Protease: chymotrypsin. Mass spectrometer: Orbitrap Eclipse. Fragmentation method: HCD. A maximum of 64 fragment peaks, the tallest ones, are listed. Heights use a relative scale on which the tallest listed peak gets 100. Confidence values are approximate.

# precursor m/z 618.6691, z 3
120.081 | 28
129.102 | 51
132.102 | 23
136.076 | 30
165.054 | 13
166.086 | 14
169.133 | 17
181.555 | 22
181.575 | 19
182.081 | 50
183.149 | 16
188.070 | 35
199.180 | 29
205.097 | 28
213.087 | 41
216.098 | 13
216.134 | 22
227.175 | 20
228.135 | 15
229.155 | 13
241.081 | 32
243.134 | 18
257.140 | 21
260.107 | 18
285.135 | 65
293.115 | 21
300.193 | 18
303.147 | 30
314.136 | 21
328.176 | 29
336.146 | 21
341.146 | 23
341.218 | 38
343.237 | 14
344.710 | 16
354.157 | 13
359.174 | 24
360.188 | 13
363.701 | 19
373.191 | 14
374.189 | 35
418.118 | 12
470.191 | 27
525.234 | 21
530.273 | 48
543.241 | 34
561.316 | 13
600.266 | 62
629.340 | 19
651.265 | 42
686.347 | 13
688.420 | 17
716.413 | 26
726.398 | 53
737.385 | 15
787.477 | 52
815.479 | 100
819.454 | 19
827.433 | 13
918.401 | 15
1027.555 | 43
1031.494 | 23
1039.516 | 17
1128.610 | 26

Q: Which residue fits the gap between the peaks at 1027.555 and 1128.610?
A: The two peaks differ by 101.055; this matches threonine (T), residue mass 101.048.

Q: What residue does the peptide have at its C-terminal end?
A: Phenylalanine, F.

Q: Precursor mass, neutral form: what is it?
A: The m/z less the proton mass (1.00728), all multiplied by 3, is 1852.985 Da.

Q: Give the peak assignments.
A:
y1 +F: 166.086
y2 +H: 303.147
y3 +A: 374.189
y5 +GV: 530.273
y6 +V: 629.340
y7 +P: 726.398
y7++: 363.701
y8 +T: 827.433
y10 +PD: 1039.516
b2 +LI: 227.175
b6: 716.413
b7 +V: 815.479
b9 +PD: 1027.555
b10 +T: 1128.610
y2-H2O: 285.135
a2: 199.180
internal GVA: 228.135
internal PDT: 314.136
internal PVGVAH: 561.316
imm F: 120.081

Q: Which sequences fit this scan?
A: LIERGFVPDTPVGVAHF (confidence 99%)